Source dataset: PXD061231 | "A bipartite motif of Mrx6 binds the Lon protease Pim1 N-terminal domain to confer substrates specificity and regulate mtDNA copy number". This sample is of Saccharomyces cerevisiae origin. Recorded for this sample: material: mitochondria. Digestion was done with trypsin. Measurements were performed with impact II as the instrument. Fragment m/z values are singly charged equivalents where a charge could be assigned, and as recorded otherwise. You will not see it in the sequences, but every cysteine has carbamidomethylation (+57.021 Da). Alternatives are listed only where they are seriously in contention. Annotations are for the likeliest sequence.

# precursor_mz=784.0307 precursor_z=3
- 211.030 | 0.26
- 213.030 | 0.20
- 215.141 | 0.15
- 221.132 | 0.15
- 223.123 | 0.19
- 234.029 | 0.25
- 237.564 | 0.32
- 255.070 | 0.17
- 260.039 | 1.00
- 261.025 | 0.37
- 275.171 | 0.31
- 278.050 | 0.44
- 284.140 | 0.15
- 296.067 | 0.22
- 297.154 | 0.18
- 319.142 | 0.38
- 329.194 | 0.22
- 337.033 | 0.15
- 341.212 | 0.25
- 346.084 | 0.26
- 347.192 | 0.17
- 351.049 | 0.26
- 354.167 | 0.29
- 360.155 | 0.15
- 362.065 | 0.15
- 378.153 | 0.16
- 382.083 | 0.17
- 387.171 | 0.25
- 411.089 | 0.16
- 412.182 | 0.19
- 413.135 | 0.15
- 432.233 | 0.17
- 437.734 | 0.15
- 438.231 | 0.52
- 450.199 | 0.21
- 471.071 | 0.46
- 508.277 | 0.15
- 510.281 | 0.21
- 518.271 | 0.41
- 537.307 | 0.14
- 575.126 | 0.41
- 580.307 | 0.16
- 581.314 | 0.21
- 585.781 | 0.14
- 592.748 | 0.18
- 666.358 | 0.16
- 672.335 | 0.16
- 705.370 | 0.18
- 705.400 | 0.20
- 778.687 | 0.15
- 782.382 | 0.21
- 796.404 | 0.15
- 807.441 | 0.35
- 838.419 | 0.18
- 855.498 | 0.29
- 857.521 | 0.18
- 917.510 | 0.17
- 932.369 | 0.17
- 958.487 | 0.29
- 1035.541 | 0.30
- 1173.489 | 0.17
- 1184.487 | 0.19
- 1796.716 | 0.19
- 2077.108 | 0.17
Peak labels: 438.231 = y3; 518.271 = b9(2+); 807.441 = b7; 275.171 = y2; 1035.541 = b9; 1184.487 = y9; 1796.716 = b15-NH3; 592.748 = y9(2+); 580.307 = b5; 666.358 = y5; 360.155 = internal-LDM; 215.141 = a2; 537.307 = y4
Matches: {"ELLHSLNLDMCNDEEVYQK": "90%"}
Modifications: only the fixed ones
Elemental formula: C99H156N26O36S2
Precursor mass error: +3.6 ppm
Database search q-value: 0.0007
Protein: MIOREX complex component 4 (MRX4, Q12467)
Residues: 174-192
Taxon: Saccharomyces cerevisiae
Order not fixed by the main ion series: E1-S5, L6-N7, L8-D9, C11-E14, Q18-K19